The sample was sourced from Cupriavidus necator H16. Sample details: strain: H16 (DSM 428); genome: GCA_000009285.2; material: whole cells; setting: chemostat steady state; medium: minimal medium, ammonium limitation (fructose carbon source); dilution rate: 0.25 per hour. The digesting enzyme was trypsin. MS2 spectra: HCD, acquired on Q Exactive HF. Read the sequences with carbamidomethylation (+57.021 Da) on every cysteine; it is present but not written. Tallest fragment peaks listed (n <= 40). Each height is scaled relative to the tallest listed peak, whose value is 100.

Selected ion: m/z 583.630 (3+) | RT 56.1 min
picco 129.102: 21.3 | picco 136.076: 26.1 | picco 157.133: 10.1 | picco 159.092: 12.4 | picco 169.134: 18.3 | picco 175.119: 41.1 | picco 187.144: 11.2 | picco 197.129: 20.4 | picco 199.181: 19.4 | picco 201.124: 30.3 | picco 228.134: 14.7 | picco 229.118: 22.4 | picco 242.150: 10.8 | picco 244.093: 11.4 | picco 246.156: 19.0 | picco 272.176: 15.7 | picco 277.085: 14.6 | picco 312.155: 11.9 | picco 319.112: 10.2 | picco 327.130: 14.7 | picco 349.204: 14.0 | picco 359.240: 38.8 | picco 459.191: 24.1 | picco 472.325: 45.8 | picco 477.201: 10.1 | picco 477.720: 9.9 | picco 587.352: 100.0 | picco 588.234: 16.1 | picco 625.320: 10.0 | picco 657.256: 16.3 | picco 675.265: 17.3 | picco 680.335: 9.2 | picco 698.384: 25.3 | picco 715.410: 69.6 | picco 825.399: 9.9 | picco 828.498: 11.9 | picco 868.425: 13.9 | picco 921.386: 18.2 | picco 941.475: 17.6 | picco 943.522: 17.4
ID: ESLM(+15.99)ESIDIQDIIAR, almost certain
Modified residues: oxidation on M4 | Elemental formula: C73H125N19O28S | Intensity explained: 67% | Bond coverage: 9 of 14 | Protein: Fumarate hydratase class I (fumA, Q0K8Q6) | Location: 207-221 | Organism: Cupriavidus necator | Neutral mass: 1747.868 Da
Ions assigned: 175.119 is y1; 201.124 is int SL; 229.118 is int ID; 242.150 is int IQ; 244.093 is int QD; 246.156 is y2; 277.085 is int M(+15.99)E; 312.155 is b3-H2O; 349.204 is y6-H2O++; 359.240 is y3; 459.191 is b4-H2O; 472.325 is y4; 477.201 is b4; 587.352 is y5; 588.234 is b5-H2O; 675.265 is b6-H2O; 698.384 is y6-NH3; 715.410 is y6; 828.498 is y7; 921.386 is b8; 943.522 is y8